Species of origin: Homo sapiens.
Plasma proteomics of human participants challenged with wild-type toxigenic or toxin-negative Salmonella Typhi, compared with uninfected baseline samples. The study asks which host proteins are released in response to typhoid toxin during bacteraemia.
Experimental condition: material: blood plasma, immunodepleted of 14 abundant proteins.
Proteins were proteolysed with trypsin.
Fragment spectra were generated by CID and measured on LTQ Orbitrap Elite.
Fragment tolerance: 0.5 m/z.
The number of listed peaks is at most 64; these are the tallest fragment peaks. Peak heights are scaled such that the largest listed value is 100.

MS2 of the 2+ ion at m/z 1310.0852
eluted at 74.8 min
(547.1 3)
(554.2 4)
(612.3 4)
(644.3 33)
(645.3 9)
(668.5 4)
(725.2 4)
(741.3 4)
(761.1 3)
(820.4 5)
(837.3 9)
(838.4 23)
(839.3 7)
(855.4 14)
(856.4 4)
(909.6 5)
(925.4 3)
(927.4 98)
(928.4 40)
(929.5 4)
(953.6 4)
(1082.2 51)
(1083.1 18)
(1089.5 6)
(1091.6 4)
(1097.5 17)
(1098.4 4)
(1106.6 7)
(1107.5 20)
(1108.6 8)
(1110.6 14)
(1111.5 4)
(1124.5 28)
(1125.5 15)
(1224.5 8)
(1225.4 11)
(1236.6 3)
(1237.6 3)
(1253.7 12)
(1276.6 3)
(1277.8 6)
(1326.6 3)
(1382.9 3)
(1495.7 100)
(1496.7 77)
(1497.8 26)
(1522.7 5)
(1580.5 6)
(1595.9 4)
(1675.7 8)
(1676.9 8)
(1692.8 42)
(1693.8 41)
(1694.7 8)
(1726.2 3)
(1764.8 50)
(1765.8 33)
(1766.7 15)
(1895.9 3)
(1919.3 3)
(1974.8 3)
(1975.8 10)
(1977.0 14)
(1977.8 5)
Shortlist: unknown
Precursor neutral mass: 2618.156 Da